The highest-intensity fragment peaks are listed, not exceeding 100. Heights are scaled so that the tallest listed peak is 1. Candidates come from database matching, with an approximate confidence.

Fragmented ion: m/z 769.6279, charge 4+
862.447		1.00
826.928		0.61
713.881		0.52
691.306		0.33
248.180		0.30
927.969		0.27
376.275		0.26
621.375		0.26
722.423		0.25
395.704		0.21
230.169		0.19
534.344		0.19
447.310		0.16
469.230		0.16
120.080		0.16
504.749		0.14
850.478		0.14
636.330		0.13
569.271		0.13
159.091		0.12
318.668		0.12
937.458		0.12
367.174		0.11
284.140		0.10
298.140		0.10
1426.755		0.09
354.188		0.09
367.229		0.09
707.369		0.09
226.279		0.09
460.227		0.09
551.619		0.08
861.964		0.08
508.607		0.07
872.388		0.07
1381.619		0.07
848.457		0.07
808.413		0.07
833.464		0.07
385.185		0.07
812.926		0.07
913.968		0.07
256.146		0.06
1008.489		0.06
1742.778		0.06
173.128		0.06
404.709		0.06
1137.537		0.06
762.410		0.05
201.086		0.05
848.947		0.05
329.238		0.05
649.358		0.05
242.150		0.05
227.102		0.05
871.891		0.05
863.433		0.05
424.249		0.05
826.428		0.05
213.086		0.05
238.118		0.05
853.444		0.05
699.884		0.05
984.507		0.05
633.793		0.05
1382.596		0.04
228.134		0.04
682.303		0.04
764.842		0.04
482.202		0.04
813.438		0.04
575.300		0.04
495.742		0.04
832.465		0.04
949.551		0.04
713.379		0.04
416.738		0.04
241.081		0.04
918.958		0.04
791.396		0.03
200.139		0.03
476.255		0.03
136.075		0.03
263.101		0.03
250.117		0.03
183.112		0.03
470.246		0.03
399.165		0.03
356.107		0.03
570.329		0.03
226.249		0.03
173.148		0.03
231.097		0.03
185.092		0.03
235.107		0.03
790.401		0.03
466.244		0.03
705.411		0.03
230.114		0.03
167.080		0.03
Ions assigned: 120.080 is F immonium | 159.091 is W immonium | 185.092 is internal-PD-CO | 200.139 is internal-VQ-CO | 201.086 is internal-EA | 213.086 is internal-PD | 228.134 is internal-VQ | 230.114 is internal-QT | 230.169 is intact tag | 231.097 is internal-TE | 235.107 is internal-DF-CO | 256.146 is internal-PW-CO | 263.101 is internal-DF | 284.140 is internal-PW | 318.668 is b4 2+ | 354.188 is b5 2+ | 367.174 is internal-PWT-H2O | 367.229 is b1 | 376.275 is y1 | 385.185 is internal-PWT | 395.704 is b6-H2O 2+ | 399.165 is internal-DPW | 404.709 is b6 2+ | 416.738 is y6-H2O 2+ | 424.249 is b2 | 447.310 is y2 | 460.227 is b7-H2O 2+ | 469.230 is b7 2+ | 495.742 is b8-H2O 2+ | 504.749 is b8 2+ | 534.344 is y3 | 569.271 is b9 2+ | 621.375 is y4 | 633.793 is b10 2+ | 636.330 is b4 | 682.303 is b11-H2O 2+ | 691.306 is b11 2+ | 707.369 is b5 | 722.423 is y5 | 764.842 is b12 2+ | 790.401 is b6-H2O | 808.413 is b6 | 832.465 is y6-H2O | 833.464 is y6-NH3 | 850.478 is y6 | 871.891 is b14 2+ | 872.388 is b14 2+ 13C | 937.458 is b7 | 949.551 is y7 | 1008.489 is b8 | 1137.537 is b9 | 1742.778 is b14
Best hit: (tmt)-HGPDATEAEEDFVDPWTVQTSSAK(tmt)
Certainty: 0.99
Mods: a TMT 6/10/11-plex tag on the N-terminus and a TMT 6/10/11-plex tag on K24
Theoretical neutral mass: 3074.4875 Da
Precursor mass error: -1.6 ppm
Cleavages seen: 19 of 23
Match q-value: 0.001
Source protein: Tryptophan--tRNA ligase, cytoplasmic (WARS1, P23381)
Location: 73-96
Taxon: Homo sapiens
Precursor neutral mass: 3074.482 Da
Cleavage: one end was not made by the enzyme
Order not shown by the fragments: P3-D4, V13-D14, P15-T17

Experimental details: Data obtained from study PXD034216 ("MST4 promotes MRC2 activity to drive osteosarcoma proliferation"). Material from Homo sapiens was analysed. The sample: strain: SaOS-2; material: osteosarcoma cells; tmt mix: MST4 overexpression and empty vector control, three replicates each. Digested with trypsin. Instrument: Orbitrap Fusion; fragmentation: HCD.